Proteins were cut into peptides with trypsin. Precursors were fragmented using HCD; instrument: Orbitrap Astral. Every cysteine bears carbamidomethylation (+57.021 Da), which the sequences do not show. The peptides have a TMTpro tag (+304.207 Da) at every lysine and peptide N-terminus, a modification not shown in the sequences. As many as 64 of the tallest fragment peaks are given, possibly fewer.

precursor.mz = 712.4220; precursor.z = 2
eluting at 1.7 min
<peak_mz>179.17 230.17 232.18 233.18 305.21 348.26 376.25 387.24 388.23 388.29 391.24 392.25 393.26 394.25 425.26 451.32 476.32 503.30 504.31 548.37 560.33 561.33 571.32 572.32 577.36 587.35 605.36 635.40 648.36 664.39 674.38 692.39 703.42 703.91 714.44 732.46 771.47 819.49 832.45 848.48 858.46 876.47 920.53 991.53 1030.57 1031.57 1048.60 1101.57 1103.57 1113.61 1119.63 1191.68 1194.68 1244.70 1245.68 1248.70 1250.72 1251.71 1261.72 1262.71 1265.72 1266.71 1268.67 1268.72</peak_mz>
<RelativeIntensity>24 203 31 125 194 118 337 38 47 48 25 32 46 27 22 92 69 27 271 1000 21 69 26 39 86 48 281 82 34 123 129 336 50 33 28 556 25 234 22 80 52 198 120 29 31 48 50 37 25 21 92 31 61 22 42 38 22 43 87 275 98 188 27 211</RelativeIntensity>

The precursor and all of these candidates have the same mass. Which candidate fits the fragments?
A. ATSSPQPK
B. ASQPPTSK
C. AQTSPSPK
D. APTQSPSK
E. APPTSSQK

Option C. The matched b and y ions number 5 for A, 3 for B, 12 for C, 4 for D and 3 for E.

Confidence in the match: very strong, 99%
Explained peaks: cleaved tag = 305.21; a1 = 348.26; b1 = 376.25; y1 = 451.32; a2 = 476.32; b2 = 504.31; y2 = 548.37; a3 = 577.36; b3-H2O = 587.35; b3 = 605.36; y3 = 635.40; a4 = 664.39; b4-H2O = 674.38; b4 = 692.39; precursor-H2O^2+ = 703.42; precursor-NH3^2+ = 703.91; y4-H2O = 714.44; y4 = 732.46; y5 = 819.49; a6 = 848.48; b6-H2O = 858.46; b6 = 876.47; y6 = 920.53; y7-NH3 = 1031.57; y7 = 1048.60